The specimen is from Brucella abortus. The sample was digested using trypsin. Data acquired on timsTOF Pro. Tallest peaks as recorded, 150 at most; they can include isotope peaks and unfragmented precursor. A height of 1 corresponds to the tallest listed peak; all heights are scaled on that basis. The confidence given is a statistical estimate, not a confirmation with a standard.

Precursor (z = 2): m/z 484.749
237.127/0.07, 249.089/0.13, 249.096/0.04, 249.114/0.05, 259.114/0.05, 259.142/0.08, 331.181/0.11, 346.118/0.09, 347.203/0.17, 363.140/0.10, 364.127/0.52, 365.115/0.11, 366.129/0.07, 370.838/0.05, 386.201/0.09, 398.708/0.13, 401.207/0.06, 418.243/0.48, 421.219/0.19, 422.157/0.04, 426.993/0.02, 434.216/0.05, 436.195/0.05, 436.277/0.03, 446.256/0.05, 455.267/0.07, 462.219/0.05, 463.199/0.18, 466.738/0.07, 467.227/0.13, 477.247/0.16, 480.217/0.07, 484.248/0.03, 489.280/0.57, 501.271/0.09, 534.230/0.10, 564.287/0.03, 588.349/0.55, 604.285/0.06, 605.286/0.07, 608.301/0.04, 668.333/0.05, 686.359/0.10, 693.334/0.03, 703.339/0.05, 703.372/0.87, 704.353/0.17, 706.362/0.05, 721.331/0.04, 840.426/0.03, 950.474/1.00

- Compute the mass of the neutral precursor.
  The calculation (m/z − 1.00728) × 2 returns 967.483 Da.

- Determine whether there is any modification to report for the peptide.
  Modifications to report: none.

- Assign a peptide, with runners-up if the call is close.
  QHDVAAATR (99%)

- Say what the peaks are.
  249.096 -> b(2)-NH3, 259.142 -> y(2)-NH3, 347.203 -> y(3), 363.140 -> b(3)-H2O, 364.127 -> b(3)-NH3, 401.207 -> y(4)-NH3, 418.243 -> y(4), 463.199 -> b(4)-NH3, 480.217 -> b(4), 489.280 -> y(5), 534.230 -> b(5)-NH3, 588.349 -> y(6), 604.285 -> b(6)-H2O, 686.359 -> y(7)-NH3, 693.334 -> b(7), 703.372 -> y(7), 840.426 -> y(8)

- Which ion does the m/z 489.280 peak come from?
  mz=489.280; ion=y(5); description=the last 5 residues (AAATR), charge 1+